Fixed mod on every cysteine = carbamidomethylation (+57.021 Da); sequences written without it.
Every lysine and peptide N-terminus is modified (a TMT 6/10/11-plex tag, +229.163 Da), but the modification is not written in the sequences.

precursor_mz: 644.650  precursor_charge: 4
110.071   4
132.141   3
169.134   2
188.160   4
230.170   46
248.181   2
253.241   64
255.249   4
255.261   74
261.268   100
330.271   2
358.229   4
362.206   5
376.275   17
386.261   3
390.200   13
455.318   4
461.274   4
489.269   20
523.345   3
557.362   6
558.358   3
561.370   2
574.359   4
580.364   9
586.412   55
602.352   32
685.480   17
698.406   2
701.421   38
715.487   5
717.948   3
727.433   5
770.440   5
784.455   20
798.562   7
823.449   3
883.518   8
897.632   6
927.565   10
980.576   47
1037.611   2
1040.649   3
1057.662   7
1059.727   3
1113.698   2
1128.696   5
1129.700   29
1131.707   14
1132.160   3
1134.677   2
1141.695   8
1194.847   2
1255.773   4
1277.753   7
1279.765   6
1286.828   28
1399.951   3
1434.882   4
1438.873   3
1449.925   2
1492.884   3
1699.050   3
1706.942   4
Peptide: GAKPDITPKPVGFGFK [confident]
Share of listed intensity explained: 24% | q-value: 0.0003 | Protein: Lymphocyte cytosolic protein 2 (MGAL_10B042320, A0A8B6F2K2) | Organism: Mytilus galloprovincialis | Order taken from the database: G1-A2, P4-D5, P8-K9
Interpreted peaks:
230.170,cleaved tag
358.229,b2
376.275,y1
523.345,y2
580.364,y3
715.487,b3
717.948,y9++
727.433,y4
784.455,y5
883.518,y6
927.565,b5
980.576,y7
1040.649,b6
1113.698,a7
1141.695,b7
1434.882,y9

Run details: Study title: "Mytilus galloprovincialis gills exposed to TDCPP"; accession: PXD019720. Material from Mytilus galloprovincialis was analysed. Conditions of this sample: run type: fraction series; material: gills; mixed conditions: control, solvent control (acetone) and TDCPP 10 µg/L at 7 and 28 days; extract: high pH reversed-phase peptide fraction; fraction: fraction 8. Proteins were subjected to digestion with trypsin. Data acquired on LTQ Orbitrap Elite.